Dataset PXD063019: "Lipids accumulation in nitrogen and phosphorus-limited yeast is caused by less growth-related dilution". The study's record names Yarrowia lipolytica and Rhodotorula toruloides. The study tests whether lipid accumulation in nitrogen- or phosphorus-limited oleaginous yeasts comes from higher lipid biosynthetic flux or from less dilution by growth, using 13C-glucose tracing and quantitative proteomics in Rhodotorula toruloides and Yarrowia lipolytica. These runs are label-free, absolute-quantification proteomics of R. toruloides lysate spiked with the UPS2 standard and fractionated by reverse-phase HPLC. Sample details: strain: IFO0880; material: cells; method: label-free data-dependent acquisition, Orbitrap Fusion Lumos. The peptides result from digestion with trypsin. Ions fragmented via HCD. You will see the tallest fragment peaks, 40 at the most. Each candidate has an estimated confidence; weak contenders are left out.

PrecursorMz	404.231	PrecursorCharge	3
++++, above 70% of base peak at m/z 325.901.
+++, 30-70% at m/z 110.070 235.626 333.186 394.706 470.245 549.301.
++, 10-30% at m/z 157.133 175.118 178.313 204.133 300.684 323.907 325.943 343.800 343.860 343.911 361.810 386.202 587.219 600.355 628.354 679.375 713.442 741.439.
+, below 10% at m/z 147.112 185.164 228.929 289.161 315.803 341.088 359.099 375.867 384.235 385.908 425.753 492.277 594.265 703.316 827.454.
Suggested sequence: INRPFLHASR
Chance of being right: 99%
Molecular formula: C54H87N19O13
Calculated mass: 1209.6731 Da
Intensity explained: 42%
Observed mass: 1209.671 Da
Termini: one end was not made by the enzyme
Order not fixed by the main ion series: P4-F5, A8-S9
Peak annotations:
110.070: Imm-H
175.118: y1
235.626: y4(2+)
333.186: y3
384.235: b3
470.245: y4
492.277: y8(2+)
549.301: y9(2+)
600.355: a5
628.354: b5
713.442: a6
741.439: b6
827.454: y7